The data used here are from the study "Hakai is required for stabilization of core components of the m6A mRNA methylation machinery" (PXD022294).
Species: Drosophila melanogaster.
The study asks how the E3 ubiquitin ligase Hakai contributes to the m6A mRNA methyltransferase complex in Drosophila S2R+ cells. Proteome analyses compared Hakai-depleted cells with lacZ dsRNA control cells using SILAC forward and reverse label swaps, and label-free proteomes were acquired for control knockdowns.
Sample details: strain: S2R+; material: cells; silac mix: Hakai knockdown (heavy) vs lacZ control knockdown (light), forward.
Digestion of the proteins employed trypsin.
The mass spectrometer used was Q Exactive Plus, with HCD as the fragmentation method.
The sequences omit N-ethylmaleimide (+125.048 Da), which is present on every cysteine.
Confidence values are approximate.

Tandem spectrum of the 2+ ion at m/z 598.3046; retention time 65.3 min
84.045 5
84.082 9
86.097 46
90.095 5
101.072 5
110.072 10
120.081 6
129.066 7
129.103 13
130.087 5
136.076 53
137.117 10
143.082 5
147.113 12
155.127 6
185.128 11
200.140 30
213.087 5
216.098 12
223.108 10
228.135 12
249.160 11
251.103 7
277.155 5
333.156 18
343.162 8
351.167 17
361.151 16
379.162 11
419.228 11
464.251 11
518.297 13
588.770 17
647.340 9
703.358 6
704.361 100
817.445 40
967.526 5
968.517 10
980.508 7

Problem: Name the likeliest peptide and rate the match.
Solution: AGSYIGEVAYR(+10.01)
Confidence: almost certain, 99%
Close rivals: none

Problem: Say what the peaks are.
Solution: 84.05: imm(E-18), 86.10: imm(L/I), 101.07: a2, 129.07: b2, 136.08: imm(Y), 185.13: y1, 216.10: b3, 223.11: internal-SY-28, 249.16: internal-YI-28, 251.10: internal-SY, 277.16: internal-YI, 351.17: a4, 361.15: b4-18, 379.16: b4, 419.23: y3, 518.30: y4, 647.34: y5, 704.36: y6, 817.45: y7, 980.51: y8